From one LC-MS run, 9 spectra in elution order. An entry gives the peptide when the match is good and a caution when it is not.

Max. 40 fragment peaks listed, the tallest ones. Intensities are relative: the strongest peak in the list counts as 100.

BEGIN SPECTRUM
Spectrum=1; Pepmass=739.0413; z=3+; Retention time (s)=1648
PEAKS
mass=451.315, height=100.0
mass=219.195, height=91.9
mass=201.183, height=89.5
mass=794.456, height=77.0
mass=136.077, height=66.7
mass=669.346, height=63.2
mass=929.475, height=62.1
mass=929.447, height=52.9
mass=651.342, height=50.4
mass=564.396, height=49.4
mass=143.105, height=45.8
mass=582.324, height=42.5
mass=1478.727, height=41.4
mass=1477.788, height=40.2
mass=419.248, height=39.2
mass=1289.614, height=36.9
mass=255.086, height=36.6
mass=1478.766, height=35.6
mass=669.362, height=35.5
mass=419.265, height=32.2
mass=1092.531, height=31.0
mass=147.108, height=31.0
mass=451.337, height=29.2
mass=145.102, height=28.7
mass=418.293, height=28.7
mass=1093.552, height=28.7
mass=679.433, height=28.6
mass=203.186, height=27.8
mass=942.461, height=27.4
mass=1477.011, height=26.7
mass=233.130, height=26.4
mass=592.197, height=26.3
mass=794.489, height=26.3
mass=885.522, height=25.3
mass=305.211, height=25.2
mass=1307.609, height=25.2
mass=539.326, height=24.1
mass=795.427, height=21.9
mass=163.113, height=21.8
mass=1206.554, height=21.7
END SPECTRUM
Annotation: [(451.315, "y1 +K[iTRAQ8plex]"), (564.396, "y2 +L"), (679.433, "y3 +D"), (794.456, "y4 +D"), (419.248, "b1 +[iTRAQ8plex]-N"), (582.324, "b2 +Y"), (669.346, "b3 +S"), (929.475, "b5 +PY"), (1092.531, "b6 +Y"), (1206.554, "b7 +N"), (1307.609, "b8 +T"), (651.342, "b3-H2O"), (1289.614, "b8-H2O"), (136.077, "immonium Y"), (305.211, "tag ion"), (1093.552, "b6 13C")]
Best candidate: [iTRAQ8plex]-NYSPYYNTIDDLK[iTRAQ8plex] with an M+1 precursor, 0.98

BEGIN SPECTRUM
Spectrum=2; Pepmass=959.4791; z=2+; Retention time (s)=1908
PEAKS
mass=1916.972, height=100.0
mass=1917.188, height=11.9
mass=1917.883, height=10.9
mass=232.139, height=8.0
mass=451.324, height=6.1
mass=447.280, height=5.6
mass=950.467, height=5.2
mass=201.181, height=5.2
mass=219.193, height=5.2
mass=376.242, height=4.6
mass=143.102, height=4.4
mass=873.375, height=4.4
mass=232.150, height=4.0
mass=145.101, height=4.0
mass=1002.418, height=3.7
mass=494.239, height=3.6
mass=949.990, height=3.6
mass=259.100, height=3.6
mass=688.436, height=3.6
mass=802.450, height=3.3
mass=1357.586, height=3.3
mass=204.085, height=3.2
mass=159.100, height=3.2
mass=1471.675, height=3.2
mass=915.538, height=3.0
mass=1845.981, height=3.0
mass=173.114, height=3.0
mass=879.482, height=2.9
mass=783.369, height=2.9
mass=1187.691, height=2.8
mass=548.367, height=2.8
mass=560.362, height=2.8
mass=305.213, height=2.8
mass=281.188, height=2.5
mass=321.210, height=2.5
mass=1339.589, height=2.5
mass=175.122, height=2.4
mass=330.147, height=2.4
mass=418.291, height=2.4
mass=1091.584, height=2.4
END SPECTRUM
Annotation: [(175.122, "y1 +R"), (232.139, "y2 +G"), (494.239, "y4 +FD"), (873.375, "y7 +SYE"), (1002.418, "y8 +E"), (1357.586, "y11 +QNL"), (376.242, "b1 +[iTRAQ8plex]-A"), (447.280, "b2 +A"), (560.362, "b3 +L"), (688.436, "b4 +Q"), (802.450, "b5 +N"), (915.538, "b6 +L"), (330.147, "y3-NH3"), (1339.589, "y11-H2O"), (949.990, "precursor-H2O++"), (950.467, "precursor-NH3++"), (1916.972, "precursor"), (305.213, "tag ion")]
Best candidate: [iTRAQ8plex]-AALQNLESYEFDGR with an M+1 precursor, 0.99

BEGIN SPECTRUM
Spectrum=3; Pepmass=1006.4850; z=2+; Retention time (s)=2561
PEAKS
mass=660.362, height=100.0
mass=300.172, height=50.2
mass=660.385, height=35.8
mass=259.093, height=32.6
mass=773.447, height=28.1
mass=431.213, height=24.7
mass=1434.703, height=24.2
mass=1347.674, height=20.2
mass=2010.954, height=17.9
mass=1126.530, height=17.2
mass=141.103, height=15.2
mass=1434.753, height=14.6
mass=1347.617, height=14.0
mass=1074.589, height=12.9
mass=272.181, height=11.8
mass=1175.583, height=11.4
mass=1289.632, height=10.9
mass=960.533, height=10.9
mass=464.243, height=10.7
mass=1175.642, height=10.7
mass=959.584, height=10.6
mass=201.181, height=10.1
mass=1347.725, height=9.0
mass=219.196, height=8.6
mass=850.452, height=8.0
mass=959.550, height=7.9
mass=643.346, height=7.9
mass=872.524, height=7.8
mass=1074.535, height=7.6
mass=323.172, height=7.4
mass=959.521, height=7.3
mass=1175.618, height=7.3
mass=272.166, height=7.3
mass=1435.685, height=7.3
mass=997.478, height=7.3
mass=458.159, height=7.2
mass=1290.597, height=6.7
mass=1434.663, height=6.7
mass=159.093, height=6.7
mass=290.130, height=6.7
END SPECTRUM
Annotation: [(464.243, "y4"), (660.362, "y6 +PV"), (773.447, "y7 +I"), (872.524, "y8 +V"), (959.550, "y9 +S"), (1074.589, "y10 +D"), (1175.618, "y11 +T"), (1347.674, "y13 +GD"), (1434.703, "y14 +S"), (300.172, "b2 +IW"), (431.213, "b3 +M"), (643.346, "y6-NH3"), (272.181, "a2"), (997.478, "precursor-H2O++"), (290.130, "int(TST)"), (159.093, "immonium W"), (1435.685, "y14 13C")]
Best candidate: IWMFSGDTDSVIPVTSTR, 0.50; IWMFSGDTDSVLPVTSTR, 0.50

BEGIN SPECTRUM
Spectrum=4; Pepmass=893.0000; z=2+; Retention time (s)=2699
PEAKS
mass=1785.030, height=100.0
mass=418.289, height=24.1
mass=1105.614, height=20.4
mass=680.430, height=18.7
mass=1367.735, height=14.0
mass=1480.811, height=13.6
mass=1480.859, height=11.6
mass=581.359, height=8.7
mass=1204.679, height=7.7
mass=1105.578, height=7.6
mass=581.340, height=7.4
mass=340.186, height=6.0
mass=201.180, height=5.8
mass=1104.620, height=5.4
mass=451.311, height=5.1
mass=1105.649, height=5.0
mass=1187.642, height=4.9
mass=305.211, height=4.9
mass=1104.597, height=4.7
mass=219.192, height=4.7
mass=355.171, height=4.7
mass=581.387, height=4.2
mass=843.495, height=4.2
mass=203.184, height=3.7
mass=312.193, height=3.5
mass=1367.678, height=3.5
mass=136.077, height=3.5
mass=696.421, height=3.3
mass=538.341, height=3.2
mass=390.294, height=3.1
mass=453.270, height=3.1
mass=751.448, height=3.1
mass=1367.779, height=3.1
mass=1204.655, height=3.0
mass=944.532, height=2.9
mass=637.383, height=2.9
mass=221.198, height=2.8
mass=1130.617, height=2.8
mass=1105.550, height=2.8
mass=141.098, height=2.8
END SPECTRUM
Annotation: [(637.383, "y5"), (1105.578, "y9"), (1204.655, "y10 +V"), (1367.735, "y11 +Y"), (418.289, "b1 +[iTRAQ8plex]-L"), (581.359, "b2 +Y"), (680.430, "b3 +V"), (1187.642, "y10-NH3"), (1130.617, "b7-H2O"), (390.294, "a1"), (1785.030, "precursor"), (136.077, "immonium Y"), (305.211, "tag ion")]
Best candidate: [iTRAQ8plex]-LYVPQ[Deamidated]ELISVYR, 0.45

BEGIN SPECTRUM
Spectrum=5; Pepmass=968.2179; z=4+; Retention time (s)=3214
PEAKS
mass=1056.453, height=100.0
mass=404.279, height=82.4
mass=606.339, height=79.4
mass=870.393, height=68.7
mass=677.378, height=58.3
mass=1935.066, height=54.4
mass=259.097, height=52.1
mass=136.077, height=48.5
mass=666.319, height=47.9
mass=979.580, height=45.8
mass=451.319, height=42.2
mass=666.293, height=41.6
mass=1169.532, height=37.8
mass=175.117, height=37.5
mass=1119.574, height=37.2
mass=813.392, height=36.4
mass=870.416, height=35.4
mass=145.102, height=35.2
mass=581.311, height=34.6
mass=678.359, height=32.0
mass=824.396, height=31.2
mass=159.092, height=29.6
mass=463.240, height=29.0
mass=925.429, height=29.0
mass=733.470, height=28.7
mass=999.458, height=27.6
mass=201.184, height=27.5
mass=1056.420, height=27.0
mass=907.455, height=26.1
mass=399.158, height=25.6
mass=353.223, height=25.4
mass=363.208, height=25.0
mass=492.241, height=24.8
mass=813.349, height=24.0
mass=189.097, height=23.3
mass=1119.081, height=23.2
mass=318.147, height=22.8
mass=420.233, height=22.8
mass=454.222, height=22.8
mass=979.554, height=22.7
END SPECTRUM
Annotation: [(175.117, "y1 +R"), (363.208, "y3 +ST"), (492.241, "y4 +E"), (666.293, "y6 +SS"), (813.392, "y7 +F"), (870.393, "y8 +G"), (999.458, "y9 +E"), (1056.453, "y10 +G"), (1169.532, "y11 +L"), (1119.081, "y21++"), (870.416, "y24+++ +AWD"), (404.279, "b1 +[iTRAQ8plex]-V"), (606.339, "b3 +SD"), (677.378, "b4 +A"), (824.396, "b5 +M[Oxidation]"), (925.429, "b6 +T"), (907.455, "b6-H2O"), (353.223, "int(PVR)"), (136.077, "immonium Y"), (159.092, "immonium W"), (1119.574, "y21++ 13C")]
Best candidate: [iTRAQ8plex]-VSDAM[Oxidation]TFSTAWDPVRPGIIYTALGEGFSSESTR with an M+1 precursor, 0.99

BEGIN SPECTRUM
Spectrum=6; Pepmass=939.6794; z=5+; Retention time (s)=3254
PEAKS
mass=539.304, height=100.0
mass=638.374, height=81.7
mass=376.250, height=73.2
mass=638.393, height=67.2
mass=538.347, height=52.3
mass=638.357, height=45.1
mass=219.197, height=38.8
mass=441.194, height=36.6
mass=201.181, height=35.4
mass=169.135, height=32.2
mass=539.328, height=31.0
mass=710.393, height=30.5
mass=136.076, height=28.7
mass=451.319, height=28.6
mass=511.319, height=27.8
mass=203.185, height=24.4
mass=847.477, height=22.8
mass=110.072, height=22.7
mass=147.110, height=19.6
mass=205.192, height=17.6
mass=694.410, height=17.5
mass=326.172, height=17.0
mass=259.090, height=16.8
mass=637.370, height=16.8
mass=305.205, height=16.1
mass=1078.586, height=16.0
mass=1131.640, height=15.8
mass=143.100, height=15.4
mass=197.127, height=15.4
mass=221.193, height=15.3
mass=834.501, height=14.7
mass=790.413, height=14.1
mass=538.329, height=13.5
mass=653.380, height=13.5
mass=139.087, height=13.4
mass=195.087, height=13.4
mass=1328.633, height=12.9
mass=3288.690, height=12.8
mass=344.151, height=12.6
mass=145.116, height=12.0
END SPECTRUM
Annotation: [(451.319, "y1 +K[iTRAQ8plex]"), (538.347, "y2 +S"), (653.380, "y3 +N[Deamidated]"), (710.393, "y4 +G"), (847.477, "y5 +H"), (3288.690, "y23"), (376.250, "b1 +[iTRAQ8plex]-A"), (539.304, "b2 +Y"), (638.374, "b3 +V"), (834.501, "b5 +PV"), (1078.586, "b7 +ED"), (511.319, "a2"), (169.135, "int(VP-CO)"), (195.087, "int(HG)"), (197.127, "int(VP)"), (259.090, "int(EE)"), (326.172, "int(PVE)"), (441.194, "int(PVED)"), (110.072, "immonium H"), (136.076, "immonium Y")]
Best candidate: [iTRAQ8plex]-AYVPVEDVLDGEEVDRWVEILDEDK[iTRAQ8plex]NPIHGN[Deamidated]SK[iTRAQ8plex] with an M+1 precursor, 0.90

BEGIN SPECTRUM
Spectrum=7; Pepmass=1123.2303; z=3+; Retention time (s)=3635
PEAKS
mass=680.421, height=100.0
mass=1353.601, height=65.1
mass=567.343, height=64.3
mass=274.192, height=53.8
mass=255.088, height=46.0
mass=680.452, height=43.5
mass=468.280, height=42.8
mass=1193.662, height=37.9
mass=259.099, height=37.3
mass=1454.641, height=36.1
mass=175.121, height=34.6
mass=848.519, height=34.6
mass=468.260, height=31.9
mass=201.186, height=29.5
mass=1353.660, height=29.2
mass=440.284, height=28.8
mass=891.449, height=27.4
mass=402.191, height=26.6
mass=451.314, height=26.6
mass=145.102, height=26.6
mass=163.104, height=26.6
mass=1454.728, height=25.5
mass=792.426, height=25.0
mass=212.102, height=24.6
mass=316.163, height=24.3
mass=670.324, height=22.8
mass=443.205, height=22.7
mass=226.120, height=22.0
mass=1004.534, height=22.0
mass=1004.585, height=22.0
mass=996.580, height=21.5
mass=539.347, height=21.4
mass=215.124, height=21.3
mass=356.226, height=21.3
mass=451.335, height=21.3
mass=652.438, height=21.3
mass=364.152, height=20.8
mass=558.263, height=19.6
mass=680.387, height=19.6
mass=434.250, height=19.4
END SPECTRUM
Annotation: [(175.121, "y1 +R"), (274.192, "y2 +V"), (1353.601, "y11"), (1454.641, "y12 +T"), (468.280, "b1 +[iTRAQ8plex]-Y"), (567.343, "b2 +V"), (680.421, "b3 +L"), (848.519, "b5 +PA"), (1193.662, "b8-H2O"), (440.284, "a1"), (539.347, "a2"), (652.438, "a3"), (212.102, "int(PN)"), (316.163, "int(PAF)"), (364.152, "int(FES)")]
Best candidate: [iTRAQ8plex]-YVLPAFESVFDLNLTPNEFDSFQDVR with an M+1 precursor, 0.80; [iTRAQ8plex]-YVLPAFESVFDLN[Deamidated]LTPNEFDSFQDVR, 0.10

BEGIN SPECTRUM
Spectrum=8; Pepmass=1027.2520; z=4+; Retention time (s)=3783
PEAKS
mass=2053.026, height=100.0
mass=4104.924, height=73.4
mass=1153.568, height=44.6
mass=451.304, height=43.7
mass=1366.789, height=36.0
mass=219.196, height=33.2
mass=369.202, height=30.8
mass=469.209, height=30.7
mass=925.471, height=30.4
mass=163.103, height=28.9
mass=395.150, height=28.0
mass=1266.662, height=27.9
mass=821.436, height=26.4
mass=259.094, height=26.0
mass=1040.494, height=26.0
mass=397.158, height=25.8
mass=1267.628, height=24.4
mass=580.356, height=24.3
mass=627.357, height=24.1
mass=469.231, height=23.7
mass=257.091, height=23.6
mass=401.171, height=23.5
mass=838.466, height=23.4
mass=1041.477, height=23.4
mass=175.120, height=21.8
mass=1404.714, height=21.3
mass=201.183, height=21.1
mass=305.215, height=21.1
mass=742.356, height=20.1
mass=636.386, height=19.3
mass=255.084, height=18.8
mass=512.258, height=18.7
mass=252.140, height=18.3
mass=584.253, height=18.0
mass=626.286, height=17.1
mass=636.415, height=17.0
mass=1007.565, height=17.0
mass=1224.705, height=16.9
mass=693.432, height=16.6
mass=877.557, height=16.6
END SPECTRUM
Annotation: [(175.120, "y1 +R"), (469.231, "y3 +MY"), (584.253, "y4 +D"), (925.471, "y7 +LID"), (1040.494, "y8 +D"), (1153.568, "y9 +L"), (1266.662, "y10 +L"), (821.436, "b5"), (627.357, "b6++ +K[iTRAQ8plex]"), (1366.789, "b7 +I"), (2053.026, "precursor++"), (305.215, "tag ion")]
Best candidate: [iTRAQ8plex]-STNVDK[iTRAQ8plex]IPSDLEGMEMSMQHLLDLIDDMYR with an M+1 precursor, 0.85

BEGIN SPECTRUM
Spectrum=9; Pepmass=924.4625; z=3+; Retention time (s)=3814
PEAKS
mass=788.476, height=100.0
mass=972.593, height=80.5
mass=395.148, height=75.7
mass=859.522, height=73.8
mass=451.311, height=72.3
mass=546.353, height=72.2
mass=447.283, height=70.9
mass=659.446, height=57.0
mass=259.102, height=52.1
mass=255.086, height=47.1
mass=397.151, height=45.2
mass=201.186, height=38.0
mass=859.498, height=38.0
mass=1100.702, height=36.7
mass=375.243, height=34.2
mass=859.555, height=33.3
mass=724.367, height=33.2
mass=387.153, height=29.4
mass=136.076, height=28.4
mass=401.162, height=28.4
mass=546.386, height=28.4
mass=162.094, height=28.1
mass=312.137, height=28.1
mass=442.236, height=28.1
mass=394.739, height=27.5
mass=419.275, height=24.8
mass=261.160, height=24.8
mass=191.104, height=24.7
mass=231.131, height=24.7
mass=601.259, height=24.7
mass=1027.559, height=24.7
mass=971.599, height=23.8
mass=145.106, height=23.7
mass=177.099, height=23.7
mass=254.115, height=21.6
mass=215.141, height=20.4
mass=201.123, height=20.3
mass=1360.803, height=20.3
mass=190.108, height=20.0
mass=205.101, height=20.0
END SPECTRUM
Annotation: [(447.283, "b2 +[iTRAQ8plex]-AA"), (546.353, "b3 +V"), (659.446, "b4 +I"), (788.476, "b5 +E"), (859.522, "b6 +A"), (972.593, "b7 +L"), (1360.803, "b10 +QLF"), (387.153, "int(EEQ)")]
Best candidate: [iTRAQ8plex]-AAVIEALQLFN[Deamidated]GNEEQAAGFLFGG, 0.50; [iTRAQ8plex]-AAVIEALQLFNGNEEQAAGFLFGG with an M+1 precursor, 0.20; [iTRAQ8plex]-AAVIEALQLFNGN[Deamidated]EEQAAGFLFGG, 0.10

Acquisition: The material is from Arachis hypogaea. The sample: run type: fraction series; material: shell; extract: high-pH reversed-phase peptide fraction; itraq channels: mixed treatment conditions. Peptides were generated by digestion with trypsin. Instrument | TripleTOF 5600.